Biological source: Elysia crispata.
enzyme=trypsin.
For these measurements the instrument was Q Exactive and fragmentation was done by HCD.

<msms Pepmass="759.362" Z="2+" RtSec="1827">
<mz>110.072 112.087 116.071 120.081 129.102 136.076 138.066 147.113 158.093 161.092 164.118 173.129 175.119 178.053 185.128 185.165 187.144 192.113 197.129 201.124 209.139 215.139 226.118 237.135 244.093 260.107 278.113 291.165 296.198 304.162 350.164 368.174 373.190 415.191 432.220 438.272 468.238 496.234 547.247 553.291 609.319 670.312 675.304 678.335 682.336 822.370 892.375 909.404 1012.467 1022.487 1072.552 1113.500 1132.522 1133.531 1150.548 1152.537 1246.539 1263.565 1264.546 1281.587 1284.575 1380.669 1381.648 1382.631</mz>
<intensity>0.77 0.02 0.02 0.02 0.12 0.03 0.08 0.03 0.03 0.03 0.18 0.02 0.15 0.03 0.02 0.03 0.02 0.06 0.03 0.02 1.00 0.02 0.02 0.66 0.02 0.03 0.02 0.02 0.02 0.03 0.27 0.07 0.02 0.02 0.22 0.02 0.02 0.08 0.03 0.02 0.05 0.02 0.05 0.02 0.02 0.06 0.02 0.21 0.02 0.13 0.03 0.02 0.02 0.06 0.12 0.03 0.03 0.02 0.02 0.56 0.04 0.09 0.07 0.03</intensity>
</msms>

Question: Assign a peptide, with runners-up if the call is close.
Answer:
#1 HVMQLSFQDQER: 99%

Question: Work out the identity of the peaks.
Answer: [(110.072, "imm(H)"), (112.087, "imm(R-NH3)"), (120.081, "imm(F)"), (158.093, "y1-NH3"), (173.129, "int(LS-CO)"), (175.119, "y1"), (201.124, "int(LS)"), (209.139, "a2"), (237.135, "b2"), (244.093, "int(QD)"), (260.107, "int(MQ)"), (304.162, "y2"), (350.164, "b3-H2O"), (368.174, "b3"), (373.190, "int(MQL)"), (415.191, "y3-NH3"), (432.220, "y3"), (468.238, "a4"), (496.234, "b4"), (547.247, "y4"), (609.319, "b5"), (675.304, "y5"), (678.335, "b6-H2O"), (822.370, "y6"), (892.375, "y7-NH3"), (909.404, "y7"), (1022.487, "y8"), (1133.531, "y9-NH3"), (1150.548, "y9"), (1263.565, "y10-H2O"), (1281.587, "y10"), (1380.669, "y11")]

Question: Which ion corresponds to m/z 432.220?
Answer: You are looking at y3 at m/z 432.220, which corresponds to the last 3 residues (QER), charge 1+.

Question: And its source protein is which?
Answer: Uncharacterized protein (RRG08_002380, A0AAE1EA41), residues 76 to 87.

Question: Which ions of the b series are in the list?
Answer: b2, b3, b4 and b5.